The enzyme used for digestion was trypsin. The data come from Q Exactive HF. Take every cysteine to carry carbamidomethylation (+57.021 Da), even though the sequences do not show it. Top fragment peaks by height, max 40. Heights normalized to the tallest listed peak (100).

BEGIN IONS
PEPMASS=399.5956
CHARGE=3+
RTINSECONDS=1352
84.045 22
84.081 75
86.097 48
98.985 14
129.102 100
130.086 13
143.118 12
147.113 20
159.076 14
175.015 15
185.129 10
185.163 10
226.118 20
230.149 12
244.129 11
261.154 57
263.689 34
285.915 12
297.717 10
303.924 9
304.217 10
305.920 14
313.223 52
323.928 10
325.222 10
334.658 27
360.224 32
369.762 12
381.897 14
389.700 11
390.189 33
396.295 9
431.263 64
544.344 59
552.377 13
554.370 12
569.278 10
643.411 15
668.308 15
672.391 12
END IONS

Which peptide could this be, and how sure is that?
TKKPVVLAVNK
Est. probability: 99%

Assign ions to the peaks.
y1 = 147.11, y2 = 261.15, y3 = 360.22, y4 = 431.26, y5 = 544.34, y6 = 643.41, b2 = 230.15, b5 = 554.37, y1-H2O = 129.10, y1-NH3 = 130.09, y2-NH3 = 244.13, internal KPV = 325.22, Imm-K-NH3 = 84.08, Imm-L/I = 86.10

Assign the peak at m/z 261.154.
The ion at m/z 261.154 is y2, corresponding to the last 2 residues (NK), charge 1+.

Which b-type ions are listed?
b2 and b5.

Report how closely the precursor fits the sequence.
The deviation from the calculated m/z of 399.5957 is -0.2 ppm.